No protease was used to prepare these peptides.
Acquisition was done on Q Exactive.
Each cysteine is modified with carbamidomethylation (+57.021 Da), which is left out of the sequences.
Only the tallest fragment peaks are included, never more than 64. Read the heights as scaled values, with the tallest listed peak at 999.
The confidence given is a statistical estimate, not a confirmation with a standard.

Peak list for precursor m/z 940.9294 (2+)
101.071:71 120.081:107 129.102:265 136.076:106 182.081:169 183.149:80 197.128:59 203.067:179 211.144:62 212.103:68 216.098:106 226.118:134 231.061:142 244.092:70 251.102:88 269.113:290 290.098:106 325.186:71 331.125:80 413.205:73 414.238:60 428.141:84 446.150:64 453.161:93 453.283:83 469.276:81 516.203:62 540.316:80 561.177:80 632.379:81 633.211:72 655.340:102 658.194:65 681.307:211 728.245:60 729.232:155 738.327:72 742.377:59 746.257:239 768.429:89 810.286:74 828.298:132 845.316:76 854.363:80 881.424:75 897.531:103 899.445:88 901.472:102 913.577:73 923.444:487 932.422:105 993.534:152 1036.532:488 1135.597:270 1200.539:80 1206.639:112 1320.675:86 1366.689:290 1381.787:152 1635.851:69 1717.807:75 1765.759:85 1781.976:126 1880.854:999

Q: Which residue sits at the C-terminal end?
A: Tyrosine (Y).

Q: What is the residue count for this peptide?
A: Number of residues: 18.

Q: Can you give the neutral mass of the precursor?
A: Taking the proton mass 1.00728 off the m/z and then multiplying by 2 gives 1879.844 Da.

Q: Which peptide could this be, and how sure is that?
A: DDSQDNAVLKGGPLSDSY
Reliability: 99%
Other candidates: none found

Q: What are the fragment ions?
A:
101.071: Imm-Q
136.076: Imm-Y
182.081: y1+
183.149: int(PL-CO)
203.067: a2+
211.144: int(PL)
212.103: int(GGP)
216.098: int(SQ)
231.061: b2+
244.092: int(QD)
251.102: y2-H2O+
269.113: y2+
290.098: a3+
325.186: int(GGPL)
331.125: int(DSQ)
413.205: int(PLSD)
428.141: b4-H2O+
446.150: b4+
453.161: y4-H2O+
561.177: b5+
658.194: b6-NH3+
681.307: y6+
728.245: b7-H2O+
729.232: b7-NH3+
738.327: y7+
746.257: b7+
828.298: b8-NH3+
923.444: y9+
932.422: precursor-NH3++
1036.532: y10+
1135.597: y11+
1200.539: b12+
1206.639: y12+
1320.675: y13+
1880.854: precursor+

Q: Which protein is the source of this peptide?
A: Carbonic anhydrase 2 (Ca2, P00920), residues 71 to 88; the same sequence is also encoded elsewhere (other genes: 1).

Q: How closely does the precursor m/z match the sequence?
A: The mass error is +0.4 ppm, as the calculated m/z is 940.9291.

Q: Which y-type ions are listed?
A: y1, y2, y6, y7, y9, y10, y11, y12 and y13.

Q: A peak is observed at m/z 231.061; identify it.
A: m/z 231.061: b2+, the first 2 residues (DD), charge 1+.